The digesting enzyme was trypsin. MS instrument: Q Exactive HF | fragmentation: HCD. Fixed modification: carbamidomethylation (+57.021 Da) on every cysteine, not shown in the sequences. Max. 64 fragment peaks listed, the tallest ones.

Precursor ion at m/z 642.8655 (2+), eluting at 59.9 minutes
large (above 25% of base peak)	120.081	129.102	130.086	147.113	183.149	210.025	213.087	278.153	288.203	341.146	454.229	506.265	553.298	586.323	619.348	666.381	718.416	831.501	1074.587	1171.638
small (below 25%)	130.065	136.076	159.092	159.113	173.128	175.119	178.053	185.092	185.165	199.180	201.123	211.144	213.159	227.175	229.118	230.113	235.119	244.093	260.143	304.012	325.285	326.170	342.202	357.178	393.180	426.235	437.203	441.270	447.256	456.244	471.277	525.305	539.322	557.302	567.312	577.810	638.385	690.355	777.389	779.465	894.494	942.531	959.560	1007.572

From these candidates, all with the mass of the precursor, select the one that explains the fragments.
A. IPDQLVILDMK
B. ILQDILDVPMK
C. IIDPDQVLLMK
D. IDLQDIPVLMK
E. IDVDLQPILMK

A (IPDQLVILDMK).

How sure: 99%
Matched peaks: 278.153 is y2, 586.323 is y10^2, 341.146 is internal-PDQ, 147.113 is y1, 718.416 is y6, 619.348 is y5, 129.102 is y1-H2O, 454.229 is b4, 1074.587 is y9, 213.087 is internal-PD, 831.501 is y7, 553.298 is internal-PDQLV, 666.381 is b6, 130.086 is y1-NH3, 506.265 is y4, 183.149 is a2, 1171.638 is y10, 959.560 is y8, 393.180 is y3, 185.092 is internal-PD-CO, 426.235 is a4, 779.465 is b7, 199.180 is internal-IL-CO, 211.144 is b2, 942.531 is y8-NH3, 577.810 is y10-NH3^2, 244.093 is internal-DQ, 456.244 is internal-DQLV, 342.202 is internal-ILD, 539.322 is a5, 229.118 is internal-LD, 357.178 is internal-DQL, 326.170 is b3, 471.277 is y8-H2O^2, 437.203 is b4-NH3, 201.123 is internal-LD-CO, 227.175 is internal-IL, 567.312 is b5, 1007.572 is b9, 260.143 is y2-H2O, 638.385 is a6, 213.159 is internal-LV, 185.165 is internal-LV-CO, 441.270 is internal-VILD